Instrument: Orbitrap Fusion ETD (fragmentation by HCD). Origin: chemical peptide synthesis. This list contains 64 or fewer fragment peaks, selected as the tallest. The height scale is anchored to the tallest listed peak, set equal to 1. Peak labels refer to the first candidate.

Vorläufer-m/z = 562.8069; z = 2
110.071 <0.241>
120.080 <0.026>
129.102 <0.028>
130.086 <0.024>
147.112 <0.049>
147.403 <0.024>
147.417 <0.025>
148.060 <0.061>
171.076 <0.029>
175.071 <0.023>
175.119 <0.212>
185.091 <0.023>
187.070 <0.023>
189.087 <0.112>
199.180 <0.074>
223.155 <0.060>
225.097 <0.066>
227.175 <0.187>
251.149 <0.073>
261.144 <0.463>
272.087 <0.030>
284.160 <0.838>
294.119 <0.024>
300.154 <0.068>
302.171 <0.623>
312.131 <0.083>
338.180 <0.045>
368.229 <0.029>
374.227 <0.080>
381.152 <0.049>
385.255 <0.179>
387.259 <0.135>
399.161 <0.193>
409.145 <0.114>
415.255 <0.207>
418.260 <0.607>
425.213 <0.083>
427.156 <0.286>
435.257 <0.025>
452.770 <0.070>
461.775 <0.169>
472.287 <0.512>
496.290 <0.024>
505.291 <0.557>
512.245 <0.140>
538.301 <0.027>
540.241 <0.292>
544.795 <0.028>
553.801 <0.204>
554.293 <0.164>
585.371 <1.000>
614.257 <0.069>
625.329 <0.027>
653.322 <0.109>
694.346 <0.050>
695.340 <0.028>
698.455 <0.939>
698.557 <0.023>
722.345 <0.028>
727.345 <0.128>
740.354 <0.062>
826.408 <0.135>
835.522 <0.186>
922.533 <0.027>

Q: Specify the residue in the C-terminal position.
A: Arginine (R)

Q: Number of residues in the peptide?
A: Number of residues: 10.

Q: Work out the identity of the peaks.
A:
m/z 110.071: H immonium
m/z 175.071: a(2)+
m/z 175.119: y(1)+
m/z 185.091: int. SP
m/z 199.180: int. LL-CO
m/z 223.155: int. HL-CO
m/z 225.097: int. SH
m/z 227.175: int. LL
m/z 251.149: int. HL
m/z 272.087: b(3)-H2O+
m/z 294.119: int. SSH-H2O
m/z 312.131: int. SSH
m/z 338.180: int. SHL
m/z 368.229: y(3)-NH3+
m/z 385.255: y(3)+
m/z 399.161: a(4)+
m/z 409.145: b(4)-H2O+
m/z 418.260: y(7)++
m/z 425.213: int. SSHL
m/z 427.156: b(4)+
m/z 452.770: y(8)-H2O++
m/z 461.775: y(8)++
m/z 472.287: y(4)+
m/z 496.290: y(9)-H2O++
m/z 505.291: y(9)++
m/z 512.245: a(5)+
m/z 540.241: b(5)+
m/z 553.801: precursor-H2O++
m/z 554.293: precursor-NH3++
m/z 585.371: y(5)+
m/z 625.329: a(6)+
m/z 653.322: b(6)+
m/z 698.455: y(6)+
m/z 722.345: b(7)-H2O+
m/z 740.354: b(7)+

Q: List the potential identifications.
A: DSSHLLSPLR
How sure: 99%
Competing matches: n/a
Probable co-eluting peptide: DAIVISC[Carbamidomethyl]GYK (2+), giving y(1)+ 147.112, b(2)+ 187.070, b(3)+ 300.154, y(5)+ 614.257, y(6)+ 727.345, y(7)+ 826.408